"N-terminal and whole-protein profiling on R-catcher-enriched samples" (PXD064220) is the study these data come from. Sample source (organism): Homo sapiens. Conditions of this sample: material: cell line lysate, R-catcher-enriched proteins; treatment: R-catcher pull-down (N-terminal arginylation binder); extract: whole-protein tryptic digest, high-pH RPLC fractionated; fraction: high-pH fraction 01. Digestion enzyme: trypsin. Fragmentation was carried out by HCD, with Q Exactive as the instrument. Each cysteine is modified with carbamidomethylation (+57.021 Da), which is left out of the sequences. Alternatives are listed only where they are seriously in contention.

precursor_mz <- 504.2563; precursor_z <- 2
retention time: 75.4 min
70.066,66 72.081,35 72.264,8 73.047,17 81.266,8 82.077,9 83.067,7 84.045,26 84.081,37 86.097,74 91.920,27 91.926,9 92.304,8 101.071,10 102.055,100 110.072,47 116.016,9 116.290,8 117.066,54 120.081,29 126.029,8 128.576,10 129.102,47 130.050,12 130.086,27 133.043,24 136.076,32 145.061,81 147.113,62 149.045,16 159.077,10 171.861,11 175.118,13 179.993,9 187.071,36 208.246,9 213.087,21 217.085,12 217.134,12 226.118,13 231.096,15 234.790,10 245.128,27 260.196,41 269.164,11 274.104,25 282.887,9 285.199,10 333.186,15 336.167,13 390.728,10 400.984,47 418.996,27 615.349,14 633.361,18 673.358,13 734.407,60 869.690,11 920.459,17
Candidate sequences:
1. SGETEPFLK (almost certain)
PTMs: none | Calculated monoisotopic mass: 1006.4971 Da | Error: +0.9 ppm | Cleavages seen: 5 of 8 | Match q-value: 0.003 | Protein match: B-cell CLL/lymphoma 9-like protein (BCL9L, Q86UU0) | Taxon: Homo sapiens | Order not shown by the fragments: S1-G2, E5-F7
Peak assignments: immonium P (70.066), immonium E-H2O (84.045), immonium K-NH3 (84.081), immonium L/I (86.097), immonium E (102.055), a2 (117.066), immonium F (120.081), y1-H2O (129.102), y1-NH3 (130.086), b2 (145.061), y1 (147.113), y2 (260.196), b3 (274.104), y5-H2O (615.349), y5 (633.361), y6 (734.407)